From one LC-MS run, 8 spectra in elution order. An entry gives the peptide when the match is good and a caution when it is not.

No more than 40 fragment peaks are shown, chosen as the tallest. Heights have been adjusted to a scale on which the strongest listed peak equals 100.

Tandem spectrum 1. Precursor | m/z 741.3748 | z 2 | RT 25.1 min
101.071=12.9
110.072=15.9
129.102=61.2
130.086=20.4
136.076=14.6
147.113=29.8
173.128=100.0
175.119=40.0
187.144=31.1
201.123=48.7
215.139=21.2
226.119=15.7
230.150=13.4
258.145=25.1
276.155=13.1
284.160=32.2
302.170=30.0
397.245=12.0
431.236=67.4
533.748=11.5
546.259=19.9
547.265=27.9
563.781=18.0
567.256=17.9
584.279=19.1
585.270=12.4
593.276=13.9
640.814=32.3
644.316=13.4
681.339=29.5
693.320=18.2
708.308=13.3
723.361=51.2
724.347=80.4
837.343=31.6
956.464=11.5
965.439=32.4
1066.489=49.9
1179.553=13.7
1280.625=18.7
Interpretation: TVTITKEDESTEK with an M+1 precursor
Match probability: 0.99
Backbone bonds with an ion: 9 of 12
From protein: E3 ubiquitin-protein ligase RAD18 (RAD18, Q9NS91)
Observed mass: 1480.735 Da (M+1 peak)
Fragment annotation:
129.102  y1-H2O+
130.086  y1-NH3+
147.113  y1+
173.128  a2+
187.144  int TI-CO
201.123  b2+
215.139  int TI
230.150  int TK
258.145  y2-H2O+
276.155  y2+
284.160  b3-H2O+
302.170  b3+
397.245  b4-H2O+
533.748  y9++
593.276  y5+
640.814  y11++
681.339  y12-H2O++
708.308  y6+
837.343  y7+
965.439  y8+
1066.489  y9+
1280.625  y11+

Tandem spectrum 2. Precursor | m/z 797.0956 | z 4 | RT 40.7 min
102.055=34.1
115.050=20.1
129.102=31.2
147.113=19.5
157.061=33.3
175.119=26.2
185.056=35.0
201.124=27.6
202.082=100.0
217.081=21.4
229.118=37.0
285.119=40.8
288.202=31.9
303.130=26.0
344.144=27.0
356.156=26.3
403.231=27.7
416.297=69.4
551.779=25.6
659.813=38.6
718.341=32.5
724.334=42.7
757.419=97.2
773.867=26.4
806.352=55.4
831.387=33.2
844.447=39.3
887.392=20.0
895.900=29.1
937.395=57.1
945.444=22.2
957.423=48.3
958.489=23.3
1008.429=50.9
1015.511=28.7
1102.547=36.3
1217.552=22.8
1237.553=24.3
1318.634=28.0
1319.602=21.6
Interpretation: SNTAC(cam)DGDKESEVEDVETDSGNSPEDLRK with an M+2 precursor
Match probability: 0.99
Backbone bonds with an ion: 17 of 28
From protein: Mesoderm induction early response protein 3 (MIER3, Q7Z3K6)
Observed mass: 3184.353 Da (M+2 peak)
Fragment annotation:
102.055  imm E
129.102  y1-H2O+
147.113  y1+
185.056  b2-NH3+
201.124  int EV-CO
202.082  b2+
217.081  int ES
229.118  int EV
285.119  b3-H2O+
303.130  b3+
344.144  int VED
356.156  b4-H2O+
416.297  y3+
551.779  y10++
659.813  y12++
724.334  y13++
757.419  y6+
773.867  y14++
831.387  y15++
844.447  y7+
887.392  y16-NH3++
895.900  y16++
937.395  y25+++
945.444  y17++
958.489  y8+
1015.511  y9+
1102.547  y10+
1217.552  y11+
1318.634  y12+

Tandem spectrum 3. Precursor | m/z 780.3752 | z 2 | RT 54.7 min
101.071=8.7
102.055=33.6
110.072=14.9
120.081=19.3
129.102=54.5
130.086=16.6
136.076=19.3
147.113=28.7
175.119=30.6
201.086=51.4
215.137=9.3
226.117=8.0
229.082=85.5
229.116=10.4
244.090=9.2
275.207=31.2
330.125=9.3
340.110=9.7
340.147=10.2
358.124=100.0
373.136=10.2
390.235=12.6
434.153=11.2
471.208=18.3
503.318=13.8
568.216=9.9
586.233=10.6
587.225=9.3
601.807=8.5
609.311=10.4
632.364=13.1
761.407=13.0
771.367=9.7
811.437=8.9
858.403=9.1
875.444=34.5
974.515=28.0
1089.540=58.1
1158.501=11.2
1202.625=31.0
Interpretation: (fo)-EAELDVNEELDKK
Match probability: 0.90
Backbone bonds with an ion: 11 of 12
From protein: Platelet-activating factor acetylhydrolase IB subunit beta (PAFAH1B1, P43034)
Observed mass: 1558.736 Da
Fragment annotation:
102.055  imm E
129.102  y1-H2O+
130.086  y1-NH3+
147.113  y1+
201.086  a2+
229.082  b2+
229.116  int LD
244.090  int NE
275.207  y2+
330.125  a3+
340.110  b3-H2O+
358.124  b3+
373.136  int NEE
390.235  y3+
471.208  b4+
503.318  y4+
586.233  b5+
632.364  y5+
761.407  y6+
771.367  precursor-H2O++
875.444  y7+
974.515  y8+
1089.540  y9+
1202.625  y10+

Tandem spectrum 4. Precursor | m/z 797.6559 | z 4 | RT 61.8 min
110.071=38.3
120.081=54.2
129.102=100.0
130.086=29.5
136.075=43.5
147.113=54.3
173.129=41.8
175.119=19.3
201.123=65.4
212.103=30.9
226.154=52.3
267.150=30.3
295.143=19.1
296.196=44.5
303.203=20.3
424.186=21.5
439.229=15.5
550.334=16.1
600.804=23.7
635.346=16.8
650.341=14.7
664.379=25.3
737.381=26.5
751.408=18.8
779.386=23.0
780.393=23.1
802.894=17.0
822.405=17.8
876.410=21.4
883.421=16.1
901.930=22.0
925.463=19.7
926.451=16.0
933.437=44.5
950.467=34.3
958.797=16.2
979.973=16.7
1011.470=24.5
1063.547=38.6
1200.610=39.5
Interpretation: LSIPKPNLNSTGVNM(ox)MSSVHLQQNNYGVK with an M+1 precursor
Match probability: 0.55
Lower-ranked matches: LSIPKPNLN(deam)STGVNM(ox)MSSVHLQQNNYGVK (prob. 0.20); LSIPKPN(deam)LNSTGVNM(ox)MSSVHLQQNNYGVK (prob. 0.15); LSIPKPNLNSTGVNMM(ox)SSVHLQQNNYGVK with an M+1 precursor (prob. 0.10)
From protein: Activity-dependent neuroprotector homeobox protein (ADNP, Q9H2P0)
Observed mass: 3186.594 Da (M+1 peak)
Fragment annotation (top candidate):
110.071  imm H
129.102  y1-H2O+
130.086  y1-NH3+
136.075  imm Y
147.113  y1+
173.129  a2+
201.123  b2+
212.103  int PN
226.154  int PK
296.196  b3-H2O+
303.203  y3+
439.229  int PNLN
550.334  int PKPNL
600.804  y10++
650.341  y11++
664.379  int PKPNLN
737.381  y13++
802.894  y14++
822.405  y7+
876.410  y15++
883.421  y24+++
933.437  y16++
950.467  y8+
1011.470  y18++
1063.547  y9+
1200.610  y10+

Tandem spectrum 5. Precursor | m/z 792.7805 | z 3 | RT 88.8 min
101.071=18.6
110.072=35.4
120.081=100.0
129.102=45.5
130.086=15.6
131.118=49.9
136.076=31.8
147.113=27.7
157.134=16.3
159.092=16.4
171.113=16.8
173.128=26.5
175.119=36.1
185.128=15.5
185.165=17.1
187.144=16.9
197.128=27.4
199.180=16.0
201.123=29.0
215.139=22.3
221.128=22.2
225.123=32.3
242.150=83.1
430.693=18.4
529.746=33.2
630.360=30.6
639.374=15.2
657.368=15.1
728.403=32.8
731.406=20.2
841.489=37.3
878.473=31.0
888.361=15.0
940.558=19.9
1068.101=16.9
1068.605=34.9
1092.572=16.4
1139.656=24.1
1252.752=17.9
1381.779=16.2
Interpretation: LQLN(deam)GNLQLELAQVLAQERPK
Match probability: 0.85
Lower-ranked matches: LQLNGN(deam)LQLELAQVLAQERPK (prob. 0.10)
The site of the modification is ambiguous.
Backbone bonds with an ion: 8 of 20
From protein: Fatty acid synthase (FASN, P49327)
Observed mass: 2375.320 Da
Fragment annotation (top candidate):
101.071  imm Q
129.102  y1-H2O+
130.086  y1-NH3+
147.113  y1+
225.123  b2-NH3+
242.150  b2+
657.368  y5+
728.403  y6+
841.489  y7+
940.558  y8+
1068.101  y19++
1068.605  y19++ isotope
1139.656  y10+
1381.779  y12+

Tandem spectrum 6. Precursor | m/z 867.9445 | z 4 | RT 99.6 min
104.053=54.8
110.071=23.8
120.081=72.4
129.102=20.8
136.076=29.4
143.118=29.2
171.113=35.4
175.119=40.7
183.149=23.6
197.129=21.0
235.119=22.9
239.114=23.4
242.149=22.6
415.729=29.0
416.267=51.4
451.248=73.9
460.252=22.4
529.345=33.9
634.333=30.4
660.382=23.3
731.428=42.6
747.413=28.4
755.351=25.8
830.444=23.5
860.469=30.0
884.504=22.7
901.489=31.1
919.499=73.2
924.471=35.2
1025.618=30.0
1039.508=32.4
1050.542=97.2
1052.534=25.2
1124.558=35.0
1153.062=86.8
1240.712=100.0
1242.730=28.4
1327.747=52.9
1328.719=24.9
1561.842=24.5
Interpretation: THGPQLLTAMIGGLDDGDNPHSPVALEAMLGLAR with an M+1 precursor
Match probability: 0.99
Backbone bonds with an ion: 18 of 33
From protein: Maestro heat-like repeat-containing protein family member 1 (MROH1, Q8NDA8)
Observed mass: 3467.749 Da (M+1 peak)
Fragment annotation:
104.053  imm M
110.071  imm H
143.118  int IG-CO
171.113  int IG
175.119  y1+
197.129  int PV
235.119  int PH
239.114  b2+
242.149  int QL
415.729  b8-H2O++
416.267  y4+
451.248  b9-H2O++
460.252  b9++
529.345  y5+
634.333  b6+
660.382  y6+
731.428  y7+
747.413  b7+
830.444  b8-H2O+
860.469  y8+
901.489  b9-H2O+
919.499  b9+
924.471  y18++
1039.508  y20++
1050.542  b10+
1124.558  y22++
1153.062  y23++
1240.712  y12+
1327.747  y13+
1561.842  y15+

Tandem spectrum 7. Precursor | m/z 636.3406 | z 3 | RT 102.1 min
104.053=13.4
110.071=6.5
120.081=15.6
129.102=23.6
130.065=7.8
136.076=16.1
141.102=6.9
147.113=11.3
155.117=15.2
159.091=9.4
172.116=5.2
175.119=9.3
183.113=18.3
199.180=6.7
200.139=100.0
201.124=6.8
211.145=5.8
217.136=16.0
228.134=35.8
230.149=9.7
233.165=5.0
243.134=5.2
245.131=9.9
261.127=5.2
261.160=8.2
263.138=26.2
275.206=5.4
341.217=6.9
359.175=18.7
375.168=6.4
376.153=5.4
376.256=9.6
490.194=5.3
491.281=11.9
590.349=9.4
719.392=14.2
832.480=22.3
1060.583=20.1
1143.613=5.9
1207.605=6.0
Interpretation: NIMINLM(ox)DILEVDTKK with an M+1 precursor
Match probability: 0.85
Lower-ranked matches: NIM(ox)INLMDILEVDTKK with an M+1 precursor (prob. 0.10)
The site of the modification is ambiguous.
Backbone bonds with an ion: 11 of 15
From protein: Delta(24)-sterol reductase (DHCR24, Q15392)
Observed mass: 1906.000 Da (M+1 peak)
Fragment annotation (top candidate):
104.053  imm M
129.102  y1-H2O+
147.113  y1+
200.139  a2+
217.136  int IM-CO
228.134  b2+
230.149  int TK
243.134  int LE
245.131  int IM
261.127  int LM(ox)
275.206  y2+
341.217  int INL
359.175  b3+
375.168  int NLM(ox)
376.153  int LM(ox)D
376.256  y3+
490.194  int NLM(ox)D
491.281  y4+
590.349  y5+
719.392  y6+
832.480  y7+
1060.583  y9+
1207.605  y10+

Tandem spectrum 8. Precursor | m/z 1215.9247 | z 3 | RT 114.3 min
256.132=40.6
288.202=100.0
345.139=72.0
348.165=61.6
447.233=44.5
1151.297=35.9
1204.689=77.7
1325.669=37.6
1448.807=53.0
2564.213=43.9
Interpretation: TGADLSDGTC(cam)EPGLASPASYMNPFPVLHLIEDLR with an M+2 precursor
Match probability: 0.55
Observed mass: 3644.752 Da (M+2 peak)
Fragment annotation:
256.132  int ASP
288.202  y2+
345.139  b4+
1204.689  y10+
1448.807  y12+

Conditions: Source species: Homo sapiens. Conditions of this sample: strain: VCaP; material: prostate cancer cell line. Protein cleavage by trypsin. The instrument was Q Exactive Plus, and the fragmentation method was HCD.